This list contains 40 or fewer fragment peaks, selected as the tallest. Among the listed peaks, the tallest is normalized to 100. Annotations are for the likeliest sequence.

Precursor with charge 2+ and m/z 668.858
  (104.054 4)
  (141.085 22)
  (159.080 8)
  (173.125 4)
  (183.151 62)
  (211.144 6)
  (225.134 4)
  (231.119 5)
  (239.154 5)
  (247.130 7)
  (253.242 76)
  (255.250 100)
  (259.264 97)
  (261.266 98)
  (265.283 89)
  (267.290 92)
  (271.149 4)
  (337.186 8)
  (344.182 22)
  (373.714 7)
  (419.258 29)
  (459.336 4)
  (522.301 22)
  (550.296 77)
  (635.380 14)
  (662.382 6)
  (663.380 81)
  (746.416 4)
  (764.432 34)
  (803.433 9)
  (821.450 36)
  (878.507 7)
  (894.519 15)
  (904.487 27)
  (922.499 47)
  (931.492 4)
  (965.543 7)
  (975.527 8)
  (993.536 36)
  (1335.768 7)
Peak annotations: 247.130 is y2+ +LD; 344.182 is y3+ +P; 419.258 is b1+ +[+304.2071]-N; 550.296 is b2+ +M; 663.380 is b3+ +I; 764.432 is b4+ +T; 821.450 is b5+ +G; 922.499 is b6+ +T; 993.536 is b7+ +A; 746.416 is b4-H2O+; 803.433 is b5-H2O+; 904.487 is b6-H2O+; 975.527 is b7-H2O+; 522.301 is a2+; 635.380 is a3+; 965.543 is a7+; 104.054 is immonium M
Leading candidate: [+304.2071]-NMITGTAPLD (firm, 99%)
Mods: a TMTpro tag on the N-terminus; Molecular formula: C51[13C]7H98N12[15N]2O19S; Monoisotopic mass: 1335.7029 Da; Bonds covered: 8 of 9; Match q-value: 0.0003; Termini: one end was not made by the enzyme; Order not fixed by the main ion series: L9-D10

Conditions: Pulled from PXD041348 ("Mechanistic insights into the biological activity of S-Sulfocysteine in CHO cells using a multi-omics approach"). The sample material stems from Cricetulus griseus. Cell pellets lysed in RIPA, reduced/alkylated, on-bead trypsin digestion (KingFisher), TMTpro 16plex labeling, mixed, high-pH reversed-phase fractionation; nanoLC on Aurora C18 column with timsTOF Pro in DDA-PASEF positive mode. Sample conditions: run type: fraction series; strain: CHO-K1 GS; material: cells; extract: tryptic peptides, high pH reversed-phase fraction; fraction: fraction 2. Digestion: trypsin. Recorded on timsTOF Pro.